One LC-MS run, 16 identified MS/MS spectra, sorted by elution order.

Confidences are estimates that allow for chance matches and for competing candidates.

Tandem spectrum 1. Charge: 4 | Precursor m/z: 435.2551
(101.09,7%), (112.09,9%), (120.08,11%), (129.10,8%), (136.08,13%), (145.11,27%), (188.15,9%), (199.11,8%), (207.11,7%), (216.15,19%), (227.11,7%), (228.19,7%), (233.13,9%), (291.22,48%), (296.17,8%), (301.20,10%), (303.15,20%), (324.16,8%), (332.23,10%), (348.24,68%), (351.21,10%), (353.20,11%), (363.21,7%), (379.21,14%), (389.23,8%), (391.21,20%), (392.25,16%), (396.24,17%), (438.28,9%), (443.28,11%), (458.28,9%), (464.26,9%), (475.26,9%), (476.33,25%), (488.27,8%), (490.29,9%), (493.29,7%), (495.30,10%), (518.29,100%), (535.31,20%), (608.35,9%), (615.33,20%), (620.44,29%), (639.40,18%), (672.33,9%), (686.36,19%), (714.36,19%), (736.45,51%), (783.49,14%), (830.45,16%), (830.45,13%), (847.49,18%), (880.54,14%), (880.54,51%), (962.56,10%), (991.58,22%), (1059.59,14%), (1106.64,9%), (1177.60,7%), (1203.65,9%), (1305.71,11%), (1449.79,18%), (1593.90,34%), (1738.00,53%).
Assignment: (itraq4)-AYRPPEPYK(itraq4)GK(itraq4)
Estimated confidence: 99%
Annotation:
- 291.22: y1
- 348.24: y2
- 620.44: y3
- 783.49: y4
- 392.25: y4(2+)
- 880.54: y5
- 1106.64: y7
- 216.15: b1
- 379.21: b2
- 535.31: b3
- 464.26: b9(3+)
- 991.58: y6-H2O
- 518.29: b3-NH3
- 615.33: b4-NH3
- 188.15: a1
- 351.21: a2
- 1738.00: p
- 324.16: int. PPE
- 493.29: int. YK(itraq4)G
- 112.09: immonium R-NH3
- 136.08: immonium Y
- 145.11: tag ion

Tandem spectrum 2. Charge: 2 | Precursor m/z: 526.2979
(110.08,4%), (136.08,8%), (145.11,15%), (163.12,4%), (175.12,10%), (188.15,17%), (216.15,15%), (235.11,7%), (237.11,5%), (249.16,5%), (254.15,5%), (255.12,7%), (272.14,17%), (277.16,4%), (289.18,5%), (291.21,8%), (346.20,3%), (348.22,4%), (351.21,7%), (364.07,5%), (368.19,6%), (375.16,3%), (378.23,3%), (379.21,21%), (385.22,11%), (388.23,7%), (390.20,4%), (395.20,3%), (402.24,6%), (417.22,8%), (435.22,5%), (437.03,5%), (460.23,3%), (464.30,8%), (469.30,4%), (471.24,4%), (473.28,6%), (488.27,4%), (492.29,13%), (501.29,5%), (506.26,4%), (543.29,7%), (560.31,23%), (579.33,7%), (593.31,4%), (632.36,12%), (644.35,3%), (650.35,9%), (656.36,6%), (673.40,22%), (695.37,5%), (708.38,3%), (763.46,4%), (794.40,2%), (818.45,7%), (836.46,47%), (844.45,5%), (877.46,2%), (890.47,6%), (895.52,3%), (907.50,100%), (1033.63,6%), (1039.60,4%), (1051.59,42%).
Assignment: (itraq4)-AYLSALNR
Estimated confidence: 99%
Annotation:
- 402.24: y3
- 473.28: y4
- 560.31: y5
- 673.40: y6
- 836.46: y7
- 216.15: b1
- 379.21: b2
- 492.29: b3
- 579.33: b4
- 650.35: b5
- 272.14: y2-NH3
- 385.22: y3-NH3
- 543.29: y5-NH3
- 818.45: y7-H2O
- 632.36: b5-H2O
- 188.15: a1
- 351.21: a2
- 464.30: a3
- 435.22: int. YLSA
- 136.08: immonium Y

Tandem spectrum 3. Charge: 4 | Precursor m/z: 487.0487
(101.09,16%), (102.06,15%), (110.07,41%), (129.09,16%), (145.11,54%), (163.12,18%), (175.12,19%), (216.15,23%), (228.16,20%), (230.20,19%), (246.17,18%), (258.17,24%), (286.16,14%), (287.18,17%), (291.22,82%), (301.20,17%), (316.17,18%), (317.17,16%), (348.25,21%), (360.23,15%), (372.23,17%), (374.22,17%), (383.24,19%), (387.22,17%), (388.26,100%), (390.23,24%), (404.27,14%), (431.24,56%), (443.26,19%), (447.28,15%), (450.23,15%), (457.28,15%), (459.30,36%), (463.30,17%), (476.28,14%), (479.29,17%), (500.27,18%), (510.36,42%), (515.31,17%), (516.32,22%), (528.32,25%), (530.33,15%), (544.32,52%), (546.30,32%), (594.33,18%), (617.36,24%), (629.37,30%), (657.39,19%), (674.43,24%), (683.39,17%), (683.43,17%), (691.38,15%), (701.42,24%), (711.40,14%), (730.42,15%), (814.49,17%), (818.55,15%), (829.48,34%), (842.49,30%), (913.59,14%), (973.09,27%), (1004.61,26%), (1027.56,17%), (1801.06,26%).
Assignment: (itraq4)-LLRPSMVSVSK(itraq4)APK(itraq4)
Estimated confidence: 90%
Annotation:
- 291.22: y1
- 388.26: y2
- 459.30: y3
- 818.55: y5
- 1004.61: y7
- 842.49: b6
- 510.36: b3-NH3
- 230.20: a1
- 145.11: tag ion

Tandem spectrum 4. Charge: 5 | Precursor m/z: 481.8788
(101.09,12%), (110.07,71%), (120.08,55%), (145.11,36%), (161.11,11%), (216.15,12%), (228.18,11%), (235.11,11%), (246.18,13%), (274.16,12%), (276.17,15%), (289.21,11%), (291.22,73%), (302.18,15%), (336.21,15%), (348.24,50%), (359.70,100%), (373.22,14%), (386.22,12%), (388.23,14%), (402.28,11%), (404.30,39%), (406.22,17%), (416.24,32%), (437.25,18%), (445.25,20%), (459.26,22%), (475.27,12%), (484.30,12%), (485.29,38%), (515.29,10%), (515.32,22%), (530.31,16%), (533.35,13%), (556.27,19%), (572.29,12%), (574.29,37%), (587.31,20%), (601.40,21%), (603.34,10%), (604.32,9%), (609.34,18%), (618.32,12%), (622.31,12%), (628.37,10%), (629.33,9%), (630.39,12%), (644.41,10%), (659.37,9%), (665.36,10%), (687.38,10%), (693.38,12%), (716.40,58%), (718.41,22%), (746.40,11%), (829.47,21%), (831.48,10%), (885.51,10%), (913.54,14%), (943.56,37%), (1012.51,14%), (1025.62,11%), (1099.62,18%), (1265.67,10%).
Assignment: (itraq4)-EGK(itraq4)DILTNAAK(itraq4)DSPELK(itraq4)
Estimated confidence: 90%
Annotation:
- 291.22: y1
- 404.30: y2
- 533.35: y3
- 630.39: y4
- 274.16: b1
- 718.41: b4
- 359.70: b4(2+)
- 831.48: b5
- 416.24: b5(2+)
- 445.25: int. GK(itraq4)D
- 475.27: int. K(itraq4)DS
- 530.31: int. AAK(itraq4)D
- 145.11: tag ion

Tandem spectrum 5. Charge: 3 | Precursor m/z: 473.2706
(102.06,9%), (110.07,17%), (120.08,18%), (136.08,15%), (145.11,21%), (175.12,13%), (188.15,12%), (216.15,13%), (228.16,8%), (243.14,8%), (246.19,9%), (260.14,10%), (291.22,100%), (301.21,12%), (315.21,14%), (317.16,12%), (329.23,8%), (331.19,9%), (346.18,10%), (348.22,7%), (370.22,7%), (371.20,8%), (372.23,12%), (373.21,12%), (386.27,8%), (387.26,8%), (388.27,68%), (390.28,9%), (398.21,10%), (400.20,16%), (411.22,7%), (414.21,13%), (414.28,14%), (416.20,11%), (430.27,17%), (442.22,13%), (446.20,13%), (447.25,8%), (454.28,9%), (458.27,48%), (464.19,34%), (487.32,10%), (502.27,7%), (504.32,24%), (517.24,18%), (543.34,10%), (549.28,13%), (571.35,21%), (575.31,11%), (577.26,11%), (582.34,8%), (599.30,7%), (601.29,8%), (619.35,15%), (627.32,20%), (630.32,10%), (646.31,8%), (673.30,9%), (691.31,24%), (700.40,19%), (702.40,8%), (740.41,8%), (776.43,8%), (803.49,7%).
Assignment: (itraq4)-AIELEVDGGVK(itraq4)
Estimated confidence: 99%
Annotation:
- 291.22: y1
- 390.28: y2
- 504.32: y4
- 619.35: y5
- 329.23: b2
- 458.27: b3
- 571.35: b4
- 700.40: b5
- 188.15: a1
- 430.27: a3

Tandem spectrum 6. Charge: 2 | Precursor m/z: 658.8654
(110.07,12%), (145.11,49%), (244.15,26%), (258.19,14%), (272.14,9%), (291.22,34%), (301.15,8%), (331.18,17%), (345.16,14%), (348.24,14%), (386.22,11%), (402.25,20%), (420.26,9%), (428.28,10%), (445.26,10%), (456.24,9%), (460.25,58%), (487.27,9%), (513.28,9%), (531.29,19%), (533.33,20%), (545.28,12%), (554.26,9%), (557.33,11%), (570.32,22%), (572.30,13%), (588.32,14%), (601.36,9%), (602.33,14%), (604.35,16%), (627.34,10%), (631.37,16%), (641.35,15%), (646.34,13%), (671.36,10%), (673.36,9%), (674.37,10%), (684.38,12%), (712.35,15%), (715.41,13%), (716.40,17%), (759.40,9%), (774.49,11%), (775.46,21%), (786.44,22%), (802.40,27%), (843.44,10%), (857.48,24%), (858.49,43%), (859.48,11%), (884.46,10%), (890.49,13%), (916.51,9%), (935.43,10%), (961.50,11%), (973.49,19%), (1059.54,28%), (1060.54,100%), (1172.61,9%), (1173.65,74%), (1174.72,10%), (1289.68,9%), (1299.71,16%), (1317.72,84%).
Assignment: (itraq4)-ISDAAAEIVAGR
Estimated confidence: 99%
Annotation:
- 402.25: y4
- 715.41: y7
- 786.44: y8
- 857.48: y9
- 1059.54: y11
- 258.19: b1
- 460.25: b3
- 531.29: b4
- 602.33: b5
- 673.36: b6
- 802.40: b7
- 627.34: y6-NH3
- 513.28: b4-H2O

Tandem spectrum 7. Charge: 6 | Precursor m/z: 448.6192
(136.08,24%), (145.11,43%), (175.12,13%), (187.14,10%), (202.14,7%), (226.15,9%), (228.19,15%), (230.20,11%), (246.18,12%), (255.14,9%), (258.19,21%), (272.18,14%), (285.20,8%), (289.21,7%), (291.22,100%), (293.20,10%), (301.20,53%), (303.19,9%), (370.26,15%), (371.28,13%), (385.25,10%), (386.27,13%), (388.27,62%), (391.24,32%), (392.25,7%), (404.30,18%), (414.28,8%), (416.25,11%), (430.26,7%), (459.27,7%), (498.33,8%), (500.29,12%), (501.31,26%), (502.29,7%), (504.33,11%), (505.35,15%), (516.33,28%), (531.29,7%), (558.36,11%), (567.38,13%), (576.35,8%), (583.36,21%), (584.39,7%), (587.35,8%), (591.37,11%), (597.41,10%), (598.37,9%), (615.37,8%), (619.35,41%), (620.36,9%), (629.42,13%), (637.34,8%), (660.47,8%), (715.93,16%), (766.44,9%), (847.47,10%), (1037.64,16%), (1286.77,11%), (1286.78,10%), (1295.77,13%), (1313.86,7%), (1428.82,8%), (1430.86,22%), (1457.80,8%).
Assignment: (itraq4)-ILGRPIK(itraq4)DGGYIAGTIIK(itraq4)PK(itraq4)
Estimated confidence: 90%
Annotation:
- 291.22: y1
- 388.27: y2
- 660.47: y3
- 558.36: y8(2+)
- 258.19: b1
- 371.28: b2
- 584.39: b4
- 370.26: y2-H2O
- 567.38: b4-NH3
- 230.20: a1

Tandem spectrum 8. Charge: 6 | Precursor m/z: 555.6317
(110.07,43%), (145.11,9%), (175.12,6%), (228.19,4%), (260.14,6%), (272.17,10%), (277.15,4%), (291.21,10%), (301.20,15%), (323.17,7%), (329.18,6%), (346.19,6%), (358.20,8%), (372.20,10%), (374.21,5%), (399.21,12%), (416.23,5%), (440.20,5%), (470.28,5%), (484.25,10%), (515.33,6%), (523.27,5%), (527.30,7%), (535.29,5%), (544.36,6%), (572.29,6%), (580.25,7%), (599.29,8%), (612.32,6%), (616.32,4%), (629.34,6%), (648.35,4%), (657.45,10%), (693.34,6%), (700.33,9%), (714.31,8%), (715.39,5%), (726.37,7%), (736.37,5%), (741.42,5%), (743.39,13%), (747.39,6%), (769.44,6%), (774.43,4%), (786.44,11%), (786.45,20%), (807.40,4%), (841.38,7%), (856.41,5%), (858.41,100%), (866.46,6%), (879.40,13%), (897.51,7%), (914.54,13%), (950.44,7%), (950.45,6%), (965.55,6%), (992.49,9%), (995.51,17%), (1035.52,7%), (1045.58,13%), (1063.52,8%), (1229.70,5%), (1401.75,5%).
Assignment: (itraq4)-DRVGGNDHLLGELNHRGDALMQELK(itraq4)PR
Estimated confidence: 99%
Annotation:
- 175.12: y1
- 272.17: y2
- 544.36: y3
- 657.45: y4
- 914.54: y6
- 1045.58: y7
- 1229.70: y9
- 1401.75: y11
- 260.14: b1
- 416.23: b2
- 629.34: b5
- 743.39: b6
- 372.20: b6(2+)
- 858.41: b7
- 897.51: y6-NH3
- 399.21: b2-NH3
- 612.32: b5-NH3
- 726.37: b6-NH3
- 841.38: b7-NH3
- 715.39: a6
- 515.33: int. ELK(itraq4)
- 110.07: immonium H

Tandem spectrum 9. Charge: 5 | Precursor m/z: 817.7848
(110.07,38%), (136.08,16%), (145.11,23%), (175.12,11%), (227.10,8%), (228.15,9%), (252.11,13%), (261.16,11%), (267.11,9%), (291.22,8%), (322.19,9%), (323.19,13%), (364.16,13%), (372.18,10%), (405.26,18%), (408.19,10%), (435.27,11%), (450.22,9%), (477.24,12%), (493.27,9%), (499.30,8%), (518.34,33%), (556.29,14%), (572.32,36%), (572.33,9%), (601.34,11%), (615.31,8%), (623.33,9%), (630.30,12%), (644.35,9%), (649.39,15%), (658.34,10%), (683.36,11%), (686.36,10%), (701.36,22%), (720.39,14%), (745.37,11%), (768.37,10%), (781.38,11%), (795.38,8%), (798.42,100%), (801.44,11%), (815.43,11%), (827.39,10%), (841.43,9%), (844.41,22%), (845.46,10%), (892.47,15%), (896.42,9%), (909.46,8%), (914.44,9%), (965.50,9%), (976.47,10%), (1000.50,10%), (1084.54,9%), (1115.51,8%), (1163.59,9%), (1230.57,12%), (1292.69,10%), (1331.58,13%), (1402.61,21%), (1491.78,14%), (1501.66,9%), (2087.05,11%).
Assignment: (itraq4)-LFLMAGDQK(itraq4)AEHLNDDFVGGHVATDDSDPEHLFR
Estimated confidence: 90%
Annotation:
- 175.12: y1
- 322.19: y2
- 435.27: y3
- 572.33: y4
- 798.42: y6
- 1000.50: y8
- 1115.51: y9
- 1331.58: y11
- 1402.61: y12
- 405.26: b2
- 518.34: b3
- 649.39: b4
- 892.47: b7
- 815.43: b12(2+)
- 2087.05: b16
- 745.37: b17(3+)
- 683.36: y5-H2O
- 896.42: y7-NH3
- 261.16: int. FL
- 364.16: int. PEH
- 110.07: immonium H

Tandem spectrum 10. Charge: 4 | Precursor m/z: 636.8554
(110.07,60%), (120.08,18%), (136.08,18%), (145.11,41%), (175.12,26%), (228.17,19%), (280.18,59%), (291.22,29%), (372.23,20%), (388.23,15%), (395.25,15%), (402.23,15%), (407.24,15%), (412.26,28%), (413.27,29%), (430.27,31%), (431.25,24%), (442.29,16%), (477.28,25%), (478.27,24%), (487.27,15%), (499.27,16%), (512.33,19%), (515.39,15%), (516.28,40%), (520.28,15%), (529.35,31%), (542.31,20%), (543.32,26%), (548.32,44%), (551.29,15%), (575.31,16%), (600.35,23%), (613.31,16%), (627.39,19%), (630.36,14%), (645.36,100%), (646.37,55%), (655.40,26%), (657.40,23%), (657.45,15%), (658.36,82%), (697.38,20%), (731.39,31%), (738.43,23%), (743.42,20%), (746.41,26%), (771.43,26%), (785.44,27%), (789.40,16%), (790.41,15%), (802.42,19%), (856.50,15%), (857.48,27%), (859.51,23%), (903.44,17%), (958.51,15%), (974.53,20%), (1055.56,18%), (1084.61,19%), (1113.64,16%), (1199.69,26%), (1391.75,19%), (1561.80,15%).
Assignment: (itraq4)-LGIDDIYAQVLPQDK(itraq4)AEIVR
Estimated confidence: 90%
Annotation:
- 175.12: y1
- 430.27: y6(2+)
- 1199.69: y9
- 600.35: y9(2+)
- 543.32: b4
- 658.36: b5
- 771.43: b6
- 1084.61: y8-H2O
- 630.36: a5
- 136.08: immonium Y

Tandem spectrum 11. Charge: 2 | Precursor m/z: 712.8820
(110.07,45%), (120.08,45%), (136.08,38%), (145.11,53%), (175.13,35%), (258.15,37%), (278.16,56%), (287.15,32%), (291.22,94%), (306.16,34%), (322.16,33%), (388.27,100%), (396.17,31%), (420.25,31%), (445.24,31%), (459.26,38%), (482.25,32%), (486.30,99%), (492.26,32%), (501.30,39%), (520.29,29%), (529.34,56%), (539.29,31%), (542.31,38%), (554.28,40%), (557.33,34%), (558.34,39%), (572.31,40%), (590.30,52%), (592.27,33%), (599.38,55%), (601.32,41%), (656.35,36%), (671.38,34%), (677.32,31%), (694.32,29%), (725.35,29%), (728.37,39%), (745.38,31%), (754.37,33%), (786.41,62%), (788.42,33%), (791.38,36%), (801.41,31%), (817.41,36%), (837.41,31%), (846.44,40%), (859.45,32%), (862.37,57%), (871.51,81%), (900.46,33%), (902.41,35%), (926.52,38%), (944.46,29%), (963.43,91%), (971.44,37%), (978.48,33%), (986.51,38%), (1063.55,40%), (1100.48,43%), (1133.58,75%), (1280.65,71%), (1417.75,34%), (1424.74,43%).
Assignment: (itraq4)-FFDINDLAGLR
Estimated confidence: 90%
Annotation:
- 529.34: y5
- 871.51: y8
- 1133.58: y10
- 554.28: b3
- 120.08: immonium F

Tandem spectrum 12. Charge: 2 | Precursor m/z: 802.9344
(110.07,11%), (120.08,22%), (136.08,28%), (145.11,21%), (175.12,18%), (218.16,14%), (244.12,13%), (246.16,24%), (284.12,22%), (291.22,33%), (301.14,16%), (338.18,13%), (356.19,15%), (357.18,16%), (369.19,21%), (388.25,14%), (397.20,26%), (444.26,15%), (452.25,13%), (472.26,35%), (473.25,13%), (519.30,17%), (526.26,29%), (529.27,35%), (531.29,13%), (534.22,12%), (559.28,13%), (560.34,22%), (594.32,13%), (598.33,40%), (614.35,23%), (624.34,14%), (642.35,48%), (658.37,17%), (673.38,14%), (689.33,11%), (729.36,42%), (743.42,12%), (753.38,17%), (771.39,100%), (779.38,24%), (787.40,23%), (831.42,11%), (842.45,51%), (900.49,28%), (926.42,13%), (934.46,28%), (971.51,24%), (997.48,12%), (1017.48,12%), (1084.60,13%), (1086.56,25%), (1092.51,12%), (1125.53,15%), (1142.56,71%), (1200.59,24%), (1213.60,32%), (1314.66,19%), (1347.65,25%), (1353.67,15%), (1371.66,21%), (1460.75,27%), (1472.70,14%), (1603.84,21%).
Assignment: (itraq4)-LFNWLEGQVAGAR
Estimated confidence: 90%
Annotation:
- 175.12: y1
- 246.16: y2
- 658.37: y7
- 787.40: y8
- 900.49: y9
- 1086.56: y10
- 1200.59: y11
- 519.30: b3
- 357.18: y4-NH3
- 120.08: immonium F

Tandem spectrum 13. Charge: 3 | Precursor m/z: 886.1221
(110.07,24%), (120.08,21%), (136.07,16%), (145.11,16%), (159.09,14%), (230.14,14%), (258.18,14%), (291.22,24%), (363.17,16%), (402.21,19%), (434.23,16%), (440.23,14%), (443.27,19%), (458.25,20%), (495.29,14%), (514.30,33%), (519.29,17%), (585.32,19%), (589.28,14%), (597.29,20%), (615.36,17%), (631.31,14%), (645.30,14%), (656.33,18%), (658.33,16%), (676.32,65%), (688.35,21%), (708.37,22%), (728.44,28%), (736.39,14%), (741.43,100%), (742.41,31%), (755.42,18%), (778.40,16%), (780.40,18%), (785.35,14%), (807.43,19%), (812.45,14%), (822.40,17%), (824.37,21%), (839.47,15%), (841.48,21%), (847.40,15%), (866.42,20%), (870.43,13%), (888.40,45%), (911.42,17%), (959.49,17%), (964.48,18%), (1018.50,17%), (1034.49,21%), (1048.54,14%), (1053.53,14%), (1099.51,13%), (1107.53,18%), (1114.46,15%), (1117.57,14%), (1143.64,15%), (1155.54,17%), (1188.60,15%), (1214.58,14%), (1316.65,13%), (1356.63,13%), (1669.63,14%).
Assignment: (itraq4)-GAGLATIITQTEYTQGQDFSAALR
Estimated confidence: 90%
Annotation:
- 964.48: y9
- 597.29: y11(2+)
- 1356.63: y12
- 1107.53: y20(2+)
- 443.27: b4
- 514.30: b5
- 615.36: b6
- 728.44: b7
- 785.35: y14-NH3(2+)
- 120.08: immonium F
- 136.07: immonium Y

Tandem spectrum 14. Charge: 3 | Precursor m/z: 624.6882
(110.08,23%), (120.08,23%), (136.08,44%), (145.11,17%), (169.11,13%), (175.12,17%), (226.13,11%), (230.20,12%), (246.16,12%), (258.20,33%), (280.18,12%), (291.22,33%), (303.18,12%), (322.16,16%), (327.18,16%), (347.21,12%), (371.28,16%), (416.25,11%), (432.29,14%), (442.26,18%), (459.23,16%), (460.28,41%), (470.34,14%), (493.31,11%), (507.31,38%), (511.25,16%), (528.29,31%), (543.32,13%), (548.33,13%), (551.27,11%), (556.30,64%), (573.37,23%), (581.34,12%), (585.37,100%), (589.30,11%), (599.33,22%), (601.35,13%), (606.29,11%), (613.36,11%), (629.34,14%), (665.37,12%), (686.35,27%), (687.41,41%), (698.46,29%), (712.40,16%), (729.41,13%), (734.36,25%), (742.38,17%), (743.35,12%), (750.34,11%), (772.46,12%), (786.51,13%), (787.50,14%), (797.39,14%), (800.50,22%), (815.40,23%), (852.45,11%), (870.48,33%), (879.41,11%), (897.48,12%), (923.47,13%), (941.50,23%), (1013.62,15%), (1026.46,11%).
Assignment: (itraq4)-TTLLNLMAGTLAPQAGR
Estimated confidence: 99%
Annotation:
- 175.12: y1
- 528.29: y5
- 599.33: y6
- 870.48: y9
- 941.50: y10
- 246.16: b1
- 347.21: b2
- 573.37: b4
- 687.41: b5
- 800.50: b6
- 511.25: y5-NH3
- 432.29: a3

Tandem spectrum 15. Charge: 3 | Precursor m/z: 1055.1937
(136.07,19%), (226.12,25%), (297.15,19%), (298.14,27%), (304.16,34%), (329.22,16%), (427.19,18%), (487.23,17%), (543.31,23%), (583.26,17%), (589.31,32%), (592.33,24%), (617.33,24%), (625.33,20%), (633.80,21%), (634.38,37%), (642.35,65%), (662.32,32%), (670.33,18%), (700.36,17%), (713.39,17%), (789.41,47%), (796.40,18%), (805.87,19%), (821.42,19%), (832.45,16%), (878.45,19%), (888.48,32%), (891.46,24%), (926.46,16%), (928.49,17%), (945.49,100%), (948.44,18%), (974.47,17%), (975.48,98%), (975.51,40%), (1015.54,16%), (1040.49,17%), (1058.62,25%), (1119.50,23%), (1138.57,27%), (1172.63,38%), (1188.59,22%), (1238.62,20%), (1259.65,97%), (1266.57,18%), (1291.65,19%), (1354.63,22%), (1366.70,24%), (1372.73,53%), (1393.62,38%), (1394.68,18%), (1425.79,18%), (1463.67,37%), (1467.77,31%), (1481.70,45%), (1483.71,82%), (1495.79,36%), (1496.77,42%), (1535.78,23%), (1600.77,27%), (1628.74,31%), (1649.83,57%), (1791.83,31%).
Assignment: (itraq4)-GRIYPEDYQGASFYLSNLGVFPQIER
Estimated confidence: 99%
Annotation:
- 304.16: y2
- 642.35: y5
- 789.41: y6
- 888.48: y7
- 945.49: y8
- 1058.62: y9
- 1172.63: y10
- 1259.65: y11
- 1372.73: y12
- 1535.78: y13
- 634.38: b4
- 975.51: b7
- 1138.57: b8
- 662.32: b10(2+)
- 1394.68: b11
- 1481.70: b12
- 1628.74: b13
- 1791.83: b14
- 625.33: y5-NH3
- 928.49: y8-NH3
- 805.87: b13-H2O(2+)
- 1600.77: a13
- 136.07: immonium Y

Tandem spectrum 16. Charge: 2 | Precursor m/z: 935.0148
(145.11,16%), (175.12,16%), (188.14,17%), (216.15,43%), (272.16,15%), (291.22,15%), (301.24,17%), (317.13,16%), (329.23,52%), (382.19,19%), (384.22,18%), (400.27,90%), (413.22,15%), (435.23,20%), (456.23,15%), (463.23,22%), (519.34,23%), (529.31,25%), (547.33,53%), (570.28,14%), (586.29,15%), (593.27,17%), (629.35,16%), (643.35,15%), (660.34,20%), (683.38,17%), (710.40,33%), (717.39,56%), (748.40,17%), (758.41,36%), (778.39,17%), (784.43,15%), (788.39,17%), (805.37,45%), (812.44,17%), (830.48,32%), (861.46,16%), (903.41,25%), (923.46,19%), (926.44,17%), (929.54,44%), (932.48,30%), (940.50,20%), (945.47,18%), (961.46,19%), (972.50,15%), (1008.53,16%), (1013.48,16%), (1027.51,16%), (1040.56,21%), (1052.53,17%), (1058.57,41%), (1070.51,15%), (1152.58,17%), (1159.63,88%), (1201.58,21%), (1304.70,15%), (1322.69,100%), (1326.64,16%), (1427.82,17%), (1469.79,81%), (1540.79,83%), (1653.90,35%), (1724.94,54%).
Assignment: (itraq4)-AIAFYTEVLGMQLLR
Estimated confidence: 99%
Annotation:
- 175.12: y1
- 717.39: y6
- 830.48: y7
- 929.54: y8
- 1159.63: y10
- 1322.69: y11
- 1469.79: y12
- 1540.79: y13
- 1653.90: y14
- 216.15: b1
- 329.23: b2
- 400.27: b3
- 547.33: b4
- 710.40: b5
- 940.50: b7
- 643.35: y5-NH3
- 1304.70: y11-H2O
- 529.31: b4-H2O
- 301.24: a2
- 519.34: a4

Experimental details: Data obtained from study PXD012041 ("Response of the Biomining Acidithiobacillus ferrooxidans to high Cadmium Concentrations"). Organism(s): Acidithiobacillus ferrooxidans ATCC 53993. Recorded for this sample: strain: ATCC 53993; material: cells; itraq mix: control (114), adapted to 100 mM CdSO4 (115), 60 min shock in 75 mM CdSO4 (116). Proteolytic enzyme: trypsin. Measurements were performed with TripleTOF 5600 as the instrument.